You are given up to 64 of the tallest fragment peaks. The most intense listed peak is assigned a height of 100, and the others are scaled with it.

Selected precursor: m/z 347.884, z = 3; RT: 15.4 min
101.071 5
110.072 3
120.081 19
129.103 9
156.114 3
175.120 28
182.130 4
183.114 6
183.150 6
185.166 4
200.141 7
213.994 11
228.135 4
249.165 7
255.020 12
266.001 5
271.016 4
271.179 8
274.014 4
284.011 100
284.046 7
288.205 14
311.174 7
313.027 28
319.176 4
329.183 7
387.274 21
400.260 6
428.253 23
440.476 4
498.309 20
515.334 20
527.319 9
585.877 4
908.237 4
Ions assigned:
101.071,imm Q
175.120,y1
182.130,b2-H2O
183.114,b2-NH3
200.141,b2
228.135,int(VQ)
271.179,y2-NH3
288.205,y2
311.174,b3-H2O
329.183,b3
387.274,y3
400.260,a4
428.253,b4
498.309,y4-NH3
515.334,y4
527.319,b5
Top hit: KAEVVQVIR
P(correct): 0.99
Modifications: none
Calculated monoisotopic mass: 1040.6342 Da
From protein: Coiled-coil domain-containing protein 86 (CCDC86, Q9H6F5)
Organism: Homo sapiens

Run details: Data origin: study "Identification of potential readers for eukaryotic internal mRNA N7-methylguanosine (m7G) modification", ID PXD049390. Origin (species): Homo sapiens. Digested with trypsin. These spectra were measured on Orbitrap Fusion Lumos.